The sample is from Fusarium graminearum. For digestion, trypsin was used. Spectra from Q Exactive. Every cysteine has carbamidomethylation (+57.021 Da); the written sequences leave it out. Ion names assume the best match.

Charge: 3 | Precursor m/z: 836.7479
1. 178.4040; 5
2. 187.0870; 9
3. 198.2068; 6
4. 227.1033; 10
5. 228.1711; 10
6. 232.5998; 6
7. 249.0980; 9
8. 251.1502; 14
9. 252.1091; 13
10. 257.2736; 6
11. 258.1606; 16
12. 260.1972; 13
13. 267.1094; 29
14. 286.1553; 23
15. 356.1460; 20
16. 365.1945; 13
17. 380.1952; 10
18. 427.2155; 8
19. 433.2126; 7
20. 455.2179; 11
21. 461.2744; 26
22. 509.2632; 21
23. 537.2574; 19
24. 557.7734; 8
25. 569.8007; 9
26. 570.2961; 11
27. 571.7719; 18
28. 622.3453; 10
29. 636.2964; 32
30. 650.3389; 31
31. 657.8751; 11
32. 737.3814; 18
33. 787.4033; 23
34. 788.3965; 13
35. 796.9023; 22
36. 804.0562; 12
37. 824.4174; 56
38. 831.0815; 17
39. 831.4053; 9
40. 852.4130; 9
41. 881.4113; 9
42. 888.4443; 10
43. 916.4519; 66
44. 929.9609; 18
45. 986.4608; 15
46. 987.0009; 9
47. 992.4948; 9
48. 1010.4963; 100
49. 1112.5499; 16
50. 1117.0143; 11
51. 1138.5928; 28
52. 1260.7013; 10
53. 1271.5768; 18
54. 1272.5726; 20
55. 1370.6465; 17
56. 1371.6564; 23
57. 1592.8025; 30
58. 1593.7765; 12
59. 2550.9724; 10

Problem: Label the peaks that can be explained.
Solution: 227.10 -> internal EP, 228.17 -> internal VK, 249.10 -> internal HE-H2O, 251.15 -> internal HL, 252.11 -> internal NH, 258.16 -> a(2), 260.20 -> y(2), 267.11 -> internal HE, 286.16 -> b(2), 356.15 -> internal EPE, 365.19 -> internal NHL, 380.20 -> internal LHE, 455.22 -> internal PEEV, 461.27 -> y(4), 509.26 -> a(4), 537.26 -> b(4), 569.80 -> y(9)++, 571.77 -> b(9)++, 622.35 -> a(5), 636.30 -> b(10)++, 650.34 -> b(5), 737.38 -> y(6), 787.40 -> b(6), 788.40 -> y(13)-NH3++, 796.90 -> y(13)++, 824.42 -> y(7), 831.08 -> p-NH3+++, 852.41 -> y(14)-H2O++, 888.44 -> a(7), 916.45 -> b(7), 929.96 -> y(15)++, 992.49 -> y(8)-H2O, 1010.50 -> y(8), 1138.59 -> y(9), 1271.58 -> b(10), 1272.57 -> b(10) M+1, 1370.65 -> b(11), 1371.66 -> b(11) M+1, 1592.80 -> y(13)

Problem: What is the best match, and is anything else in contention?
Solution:
* VWNHLHEPEEVKWSFENSLK | 99%